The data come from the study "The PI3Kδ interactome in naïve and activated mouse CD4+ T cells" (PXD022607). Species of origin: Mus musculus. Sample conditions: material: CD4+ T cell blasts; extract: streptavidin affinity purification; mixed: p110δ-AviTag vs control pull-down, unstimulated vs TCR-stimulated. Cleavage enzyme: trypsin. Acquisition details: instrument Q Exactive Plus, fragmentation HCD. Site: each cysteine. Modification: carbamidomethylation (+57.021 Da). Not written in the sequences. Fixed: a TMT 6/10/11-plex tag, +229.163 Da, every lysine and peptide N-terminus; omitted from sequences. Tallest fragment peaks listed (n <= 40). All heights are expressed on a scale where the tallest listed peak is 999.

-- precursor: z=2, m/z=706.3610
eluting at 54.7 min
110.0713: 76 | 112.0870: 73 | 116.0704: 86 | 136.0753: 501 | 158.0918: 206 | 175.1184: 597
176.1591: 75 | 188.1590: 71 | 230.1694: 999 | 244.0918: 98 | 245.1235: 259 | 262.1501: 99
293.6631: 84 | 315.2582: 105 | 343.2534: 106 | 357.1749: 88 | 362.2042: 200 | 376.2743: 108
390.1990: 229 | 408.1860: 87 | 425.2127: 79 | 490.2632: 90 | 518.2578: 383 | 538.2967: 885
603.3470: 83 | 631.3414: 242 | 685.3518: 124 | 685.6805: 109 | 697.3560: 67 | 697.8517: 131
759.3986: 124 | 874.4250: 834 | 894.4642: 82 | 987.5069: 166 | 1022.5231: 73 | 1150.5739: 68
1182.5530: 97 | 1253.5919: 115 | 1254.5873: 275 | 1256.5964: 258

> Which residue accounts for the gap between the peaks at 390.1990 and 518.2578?
Gap 128.0588: glutamine (Q), residue mass 128.0586.

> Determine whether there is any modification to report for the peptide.
The answer is no.

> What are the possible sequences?
CQLQDLYSR
Estimated probability: 99%
Runners-up: -

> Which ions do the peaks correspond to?
112.0870 immonium R-NH3; 136.0753 immonium Y; 158.0918 y1-NH3; 175.1184 y1; 230.1694 cleaved tag; 244.0918 int QD; 245.1235 y2-NH3; 262.1501 y2; 357.1749 int LQD; 362.2042 a1; 390.1990 b1; 408.1860 y3-NH3; 425.2127 y3; 490.2632 a2; 518.2578 b2; 538.2967 y4; 603.3470 a3; 631.3414 b3; 697.3560 prec-H2O(2+); 697.8517 prec-NH3(2+); 759.3986 b4; 874.4250 b5; 894.4642 y7; 987.5069 b6; 1022.5231 y8; 1150.5739 b7

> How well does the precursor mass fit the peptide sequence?
A theoretical m/z of 706.3637 puts the error at -3.8 ppm.